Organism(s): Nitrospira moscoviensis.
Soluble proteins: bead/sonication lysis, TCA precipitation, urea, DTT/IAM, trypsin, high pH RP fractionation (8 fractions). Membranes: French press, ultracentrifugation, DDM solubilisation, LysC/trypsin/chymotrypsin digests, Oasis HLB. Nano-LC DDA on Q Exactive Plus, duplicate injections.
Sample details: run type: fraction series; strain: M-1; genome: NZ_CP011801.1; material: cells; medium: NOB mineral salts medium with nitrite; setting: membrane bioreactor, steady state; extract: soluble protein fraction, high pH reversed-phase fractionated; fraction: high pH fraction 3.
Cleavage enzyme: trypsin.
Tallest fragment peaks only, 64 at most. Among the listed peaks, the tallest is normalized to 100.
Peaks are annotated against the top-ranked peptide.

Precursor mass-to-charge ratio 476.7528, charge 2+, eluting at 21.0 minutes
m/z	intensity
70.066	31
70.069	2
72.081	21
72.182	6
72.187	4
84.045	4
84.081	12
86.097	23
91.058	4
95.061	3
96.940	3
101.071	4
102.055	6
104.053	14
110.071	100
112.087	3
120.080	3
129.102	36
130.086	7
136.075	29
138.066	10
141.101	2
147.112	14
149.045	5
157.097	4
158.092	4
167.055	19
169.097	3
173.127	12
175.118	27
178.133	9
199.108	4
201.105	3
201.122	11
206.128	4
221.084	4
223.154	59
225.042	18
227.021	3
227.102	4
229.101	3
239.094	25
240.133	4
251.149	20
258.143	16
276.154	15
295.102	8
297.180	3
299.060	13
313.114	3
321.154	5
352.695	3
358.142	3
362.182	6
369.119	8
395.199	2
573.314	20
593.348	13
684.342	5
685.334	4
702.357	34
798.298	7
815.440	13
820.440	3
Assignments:
imm(P)	70.066
imm(E-H2O)	84.045
imm(L/I)	86.097
imm(E)	102.055
imm(M)	104.053
imm(H)	110.071
imm(R-NH3)	112.087
y1-NH3	158.092
y1	175.118
internal PM-CO	201.105
a2	223.154
internal PM	229.101
b2	251.149
b3-H2O	362.182
y5	573.314
y6-H2O	684.342
y6-NH3	685.334
y6	702.357
y7	815.440
Potential peptides: {"HIEGPMLR": 0.98}
Chemical formula: C41H69N13O11S | Calculated monoisotopic mass: 951.4960 Da | Precursor mass error: -5.2 ppm | Cleavages seen: 4 of 7 | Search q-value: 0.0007 | Protein match: Histidinol-phosphate aminotransferase (hisC, A0A0K2G736) | Species: Nitrospira moscoviensis